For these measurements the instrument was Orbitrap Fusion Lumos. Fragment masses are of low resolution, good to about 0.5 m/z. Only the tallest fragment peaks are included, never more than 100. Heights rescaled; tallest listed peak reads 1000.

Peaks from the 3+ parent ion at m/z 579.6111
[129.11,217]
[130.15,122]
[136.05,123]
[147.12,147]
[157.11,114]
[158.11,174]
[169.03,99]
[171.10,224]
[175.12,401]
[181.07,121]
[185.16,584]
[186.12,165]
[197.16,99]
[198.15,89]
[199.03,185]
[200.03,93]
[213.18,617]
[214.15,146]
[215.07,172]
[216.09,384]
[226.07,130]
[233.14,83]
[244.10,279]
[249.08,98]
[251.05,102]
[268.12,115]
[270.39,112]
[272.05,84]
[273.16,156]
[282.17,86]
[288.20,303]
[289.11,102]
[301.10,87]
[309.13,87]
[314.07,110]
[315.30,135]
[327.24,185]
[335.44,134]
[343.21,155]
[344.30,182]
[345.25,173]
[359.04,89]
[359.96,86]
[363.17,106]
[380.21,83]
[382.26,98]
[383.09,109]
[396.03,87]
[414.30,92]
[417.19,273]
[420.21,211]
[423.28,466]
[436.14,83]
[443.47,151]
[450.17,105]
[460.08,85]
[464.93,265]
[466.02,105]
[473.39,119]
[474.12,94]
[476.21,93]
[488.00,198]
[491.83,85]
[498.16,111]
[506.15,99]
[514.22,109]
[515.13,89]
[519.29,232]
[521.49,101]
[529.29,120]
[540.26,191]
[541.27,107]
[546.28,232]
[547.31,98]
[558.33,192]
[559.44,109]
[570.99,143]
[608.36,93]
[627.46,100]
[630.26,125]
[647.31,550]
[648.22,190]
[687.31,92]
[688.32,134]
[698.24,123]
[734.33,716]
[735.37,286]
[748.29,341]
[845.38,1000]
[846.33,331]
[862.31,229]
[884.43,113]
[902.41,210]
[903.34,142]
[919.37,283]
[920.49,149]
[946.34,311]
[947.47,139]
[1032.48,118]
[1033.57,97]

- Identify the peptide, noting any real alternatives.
  NEVNTM[+15.9949]LGQSTEELR 99%

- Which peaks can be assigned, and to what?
  * 157.11 = y1-H2O
* 158.11 = y1-NH3
* 175.12 = y1
* 216.09 = a2
* 226.07 = b2-H2O
* 244.10 = b2
* 288.20 = y2
* 343.21 = b3
* 417.19 = y3
* 540.26 = b5-H2O
* 546.28 = y4
* 547.31 = y4 isotope
* 630.26 = y5-NH3
* 647.31 = y5
* 648.22 = y5 isotope
* 734.33 = y6
* 735.37 = y6 isotope
* 862.31 = y7
* 919.37 = y8
* 920.49 = y8 isotope
* 1032.48 = y9
* 1033.57 = y9 isotope

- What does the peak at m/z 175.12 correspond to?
  That's y1 at m/z 175.12, in other words the last residue (R), charge 1+.

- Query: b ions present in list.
  b2 and b3.

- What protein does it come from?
  Apolipoprotein E (Apoe, P02650), residues 130 to 144.

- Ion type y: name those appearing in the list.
  y1, y2, y3, y4, y5, y6, y7, y8 and y9.